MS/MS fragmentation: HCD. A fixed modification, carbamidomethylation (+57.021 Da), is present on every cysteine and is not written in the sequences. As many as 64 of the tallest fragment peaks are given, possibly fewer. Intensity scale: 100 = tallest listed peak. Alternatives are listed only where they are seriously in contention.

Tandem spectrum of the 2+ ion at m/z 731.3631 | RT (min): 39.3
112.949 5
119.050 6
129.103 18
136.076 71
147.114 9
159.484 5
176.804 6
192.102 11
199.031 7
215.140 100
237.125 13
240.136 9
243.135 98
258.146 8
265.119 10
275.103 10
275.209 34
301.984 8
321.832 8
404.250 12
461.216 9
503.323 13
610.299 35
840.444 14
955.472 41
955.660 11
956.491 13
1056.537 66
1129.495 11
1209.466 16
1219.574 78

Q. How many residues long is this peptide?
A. It contains 12 residues.

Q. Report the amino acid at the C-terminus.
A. K (lysine).

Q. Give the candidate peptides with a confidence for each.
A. LEYTDSSYVEKK
Reliability: 0.99

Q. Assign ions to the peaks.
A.
215.140 → a2
243.135 → b2
1219.574 → y10
136.076 → immonium Y
1056.537 → y9
955.472 → y8
610.299 → y10++
275.209 → y2
129.103 → y1-H2O
840.444 → y7
503.323 → y4
237.125 → int YT-CO
404.250 → y3
265.119 → int YT
147.114 → y1
240.136 → int EK-H2O
258.146 → int EK